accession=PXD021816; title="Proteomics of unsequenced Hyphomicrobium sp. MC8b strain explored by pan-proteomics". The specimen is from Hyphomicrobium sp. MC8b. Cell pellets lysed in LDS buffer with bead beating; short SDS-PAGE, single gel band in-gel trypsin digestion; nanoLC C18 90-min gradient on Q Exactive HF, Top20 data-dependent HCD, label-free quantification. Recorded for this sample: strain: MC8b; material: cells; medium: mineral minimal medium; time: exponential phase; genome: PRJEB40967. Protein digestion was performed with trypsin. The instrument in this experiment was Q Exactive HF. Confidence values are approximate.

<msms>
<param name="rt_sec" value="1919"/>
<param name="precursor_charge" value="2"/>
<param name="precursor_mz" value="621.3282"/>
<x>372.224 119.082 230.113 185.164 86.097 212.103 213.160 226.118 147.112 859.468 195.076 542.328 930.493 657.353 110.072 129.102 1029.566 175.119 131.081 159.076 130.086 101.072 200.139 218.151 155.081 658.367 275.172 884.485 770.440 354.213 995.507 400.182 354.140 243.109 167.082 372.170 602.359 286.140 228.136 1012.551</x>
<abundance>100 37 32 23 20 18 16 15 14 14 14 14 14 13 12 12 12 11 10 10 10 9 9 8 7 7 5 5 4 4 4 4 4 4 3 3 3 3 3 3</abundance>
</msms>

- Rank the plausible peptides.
  TQQNIDGLPGAK
Confidence in the match: confident

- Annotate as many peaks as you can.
  86.10 imm(L/I), 101.07 imm(Q), 129.10 y1-H2O, 130.09 y1-NH3, 147.11 y1, 155.08 internal-PG, 200.14 y2-H2O, 212.10 b2-H2O, 218.15 y2, 226.12 internal-PGA, 228.14 internal-NI, 230.11 b2, 243.11 internal-QN, 275.17 y3, 286.14 internal-IDG, 354.21 y4-H2O, 372.22 y4, 400.18 internal-NIDG, 542.33 y6, 657.35 y7, 770.44 y8, 884.49 y9, 995.51 y10-NH3, 1012.55 y10